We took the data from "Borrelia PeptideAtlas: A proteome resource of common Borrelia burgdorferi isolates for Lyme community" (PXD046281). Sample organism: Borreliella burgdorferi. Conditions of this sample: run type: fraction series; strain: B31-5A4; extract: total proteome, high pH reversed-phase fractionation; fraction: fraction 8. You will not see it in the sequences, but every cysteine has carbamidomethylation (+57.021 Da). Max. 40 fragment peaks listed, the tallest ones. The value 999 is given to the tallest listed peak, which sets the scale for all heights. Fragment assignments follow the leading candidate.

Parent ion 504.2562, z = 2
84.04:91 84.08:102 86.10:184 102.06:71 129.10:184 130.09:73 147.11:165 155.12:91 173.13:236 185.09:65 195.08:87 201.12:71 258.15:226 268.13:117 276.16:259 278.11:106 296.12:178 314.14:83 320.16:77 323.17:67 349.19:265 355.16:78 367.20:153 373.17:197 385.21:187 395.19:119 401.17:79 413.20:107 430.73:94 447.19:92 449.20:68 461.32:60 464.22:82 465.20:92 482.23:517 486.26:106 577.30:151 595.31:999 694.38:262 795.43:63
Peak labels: 147.11 = y1, 258.15 = b2, 373.17 = b3, 486.26 = b4, 129.10 = y1-H2O, 130.09 = y1-NH3, 355.16 = b3-H2O, 84.04 = immonium E-H2O, 84.08 = immonium K-NH3, 86.10 = immonium L/I, 102.06 = immonium E
Peptide candidates:
1. KEN(+0.98)INFNK (0.75)
2. KENINFN(+0.98)K (0.10)
Localization is not certain.